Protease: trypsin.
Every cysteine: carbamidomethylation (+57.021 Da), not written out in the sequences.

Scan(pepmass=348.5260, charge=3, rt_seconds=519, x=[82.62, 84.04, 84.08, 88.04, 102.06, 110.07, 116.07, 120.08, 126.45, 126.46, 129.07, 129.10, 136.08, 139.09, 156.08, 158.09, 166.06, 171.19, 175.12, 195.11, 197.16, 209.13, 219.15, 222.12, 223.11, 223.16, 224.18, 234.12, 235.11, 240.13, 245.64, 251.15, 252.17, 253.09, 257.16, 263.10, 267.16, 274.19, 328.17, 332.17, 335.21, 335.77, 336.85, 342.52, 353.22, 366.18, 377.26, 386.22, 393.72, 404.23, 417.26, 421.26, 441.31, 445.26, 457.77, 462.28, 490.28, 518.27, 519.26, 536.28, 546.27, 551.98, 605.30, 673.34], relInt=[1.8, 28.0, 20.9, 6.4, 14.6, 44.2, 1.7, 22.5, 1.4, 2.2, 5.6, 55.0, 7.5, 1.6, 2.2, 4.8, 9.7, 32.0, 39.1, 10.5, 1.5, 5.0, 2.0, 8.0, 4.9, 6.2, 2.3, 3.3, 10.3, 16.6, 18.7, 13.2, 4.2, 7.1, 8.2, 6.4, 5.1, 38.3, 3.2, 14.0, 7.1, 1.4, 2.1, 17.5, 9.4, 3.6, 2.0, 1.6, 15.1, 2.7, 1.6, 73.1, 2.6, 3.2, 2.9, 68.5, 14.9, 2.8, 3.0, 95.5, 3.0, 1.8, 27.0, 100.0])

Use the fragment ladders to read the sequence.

For the precursor at m/z 348.5260 in charge state 3+, the neutral mass is 1042.556 Da.

y-ion ladder, read starting at the C-terminus, from H2O plus a proton (19.018):
y1 175.12: +156.10 = R
y2 274.19: +99.07 = V
y3 421.26: +147.07 = F
y4 536.28: +115.02 = D
y5 673.34: +137.06 = H
Last y ion to MH+: 370.22 = a gap, left open

From these steps alone: [370.22]HDFVR.

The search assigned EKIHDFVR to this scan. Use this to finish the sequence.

The gap of 370.22 is EKI, calculated 370.222.
Peptide mass: 1042.556 Da (calculated).

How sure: 0.99
Fragment matches:
673.34 → y5
536.28 → y4
421.26 → y3
110.07 → imm. H
175.12 → y1
274.19 → y2
84.04 → imm. E-H2O
605.30 → b5-H2O
120.08 → imm. F
84.08 → imm. K-NH3
245.64 → b4-H2O^2
342.52 → precursor-H2O^3
240.13 → b2-H2O
393.72 → y6^2
490.28 → b4-H2O
102.06 → a1
251.15 → int(IH)
235.11 → int(DF-CO)
353.22 → b3-H2O
257.16 → y2-NH3
253.09 → int(HD)
263.10 → int(DF)
88.04 → imm. D
223.16 → int(IH-CO)
158.09 → y1-NH3
366.18 → int(IHD)
328.17 → y5-H2O^2
519.26 → y4-NH3
518.27 → y4-H2O
404.23 → y3-NH3